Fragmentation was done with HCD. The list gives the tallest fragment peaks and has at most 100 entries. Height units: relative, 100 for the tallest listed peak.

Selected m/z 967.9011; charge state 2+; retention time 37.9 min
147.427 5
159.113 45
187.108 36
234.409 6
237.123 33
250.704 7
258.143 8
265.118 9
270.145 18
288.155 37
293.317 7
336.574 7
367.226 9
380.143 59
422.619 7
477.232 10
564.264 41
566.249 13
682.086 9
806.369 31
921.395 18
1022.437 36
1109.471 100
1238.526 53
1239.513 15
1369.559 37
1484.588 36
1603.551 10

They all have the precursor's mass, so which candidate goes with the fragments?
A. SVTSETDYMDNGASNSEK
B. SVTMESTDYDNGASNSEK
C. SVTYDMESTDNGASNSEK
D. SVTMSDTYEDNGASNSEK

C, which is SVTYDMESTDNGASNSEK. Tally of matched b and y ions: 6 for A, 6 for B, 12 for C and 6 for D.

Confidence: 0.99
Labelled peaks: {"y(4)": 477.232, "y(5)": 564.264, "y(8)": 806.369, "y(9)": 921.395, "y(10)": 1022.437, "y(11)": 1109.471, "y(12)": 1238.526, "y(13)": 1369.559, "y(14)": 1484.588, "b(2)": 187.108, "b(3)": 288.155, "b(5)": 566.249, "y(2)-H2O": 258.143, "b(3)-H2O": 270.145, "a(2)": 159.113, "int. TY-CO": 237.123, "int. TY": 265.118, "int. TYD": 380.143}